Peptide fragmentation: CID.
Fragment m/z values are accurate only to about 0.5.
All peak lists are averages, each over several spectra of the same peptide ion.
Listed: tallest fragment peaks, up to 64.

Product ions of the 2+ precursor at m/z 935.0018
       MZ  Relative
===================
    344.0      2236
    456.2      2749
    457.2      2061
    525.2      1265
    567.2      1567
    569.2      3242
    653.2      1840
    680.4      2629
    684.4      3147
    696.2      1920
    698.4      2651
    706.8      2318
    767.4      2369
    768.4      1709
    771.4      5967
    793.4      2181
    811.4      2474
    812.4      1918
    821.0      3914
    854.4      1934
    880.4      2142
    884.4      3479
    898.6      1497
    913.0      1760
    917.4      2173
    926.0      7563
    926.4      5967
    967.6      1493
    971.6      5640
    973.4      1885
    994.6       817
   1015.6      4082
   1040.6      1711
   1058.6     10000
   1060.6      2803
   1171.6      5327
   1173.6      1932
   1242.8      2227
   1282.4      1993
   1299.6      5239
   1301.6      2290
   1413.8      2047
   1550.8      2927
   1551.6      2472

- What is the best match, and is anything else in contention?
  IDDLLGALSSLSDLHATK, firm

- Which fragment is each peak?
  456.2: y4 | 569.2: y5 | 684.4: y6 | 771.4: y7 | 884.4: y8 | 971.6: y9 | 1058.6: y10 | 1171.6: y11 | 1242.8: y12 | 1299.6: y13 | 706.8: y14(2+) | 821.0: y16(2+) | 344.0: b3 | 698.4: b7 | 811.4: b8 | 898.6: b9 | 1413.8: b14 | 1550.8: b15 | 1040.6: y10-H2O | 680.4: b7-H2O | 793.4: b8-H2O | 880.4: b9-H2O | 967.6: b10-H2O | 926.0: parent-H2O(2+)

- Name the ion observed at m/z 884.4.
  m/z 884.4 represents y8, namely the last 8 residues (LSDLHATK), charge 1+.

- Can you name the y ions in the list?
  y4, y5, y6, y7, y8, y9, y10, y11, y12, y13, y14 and y16.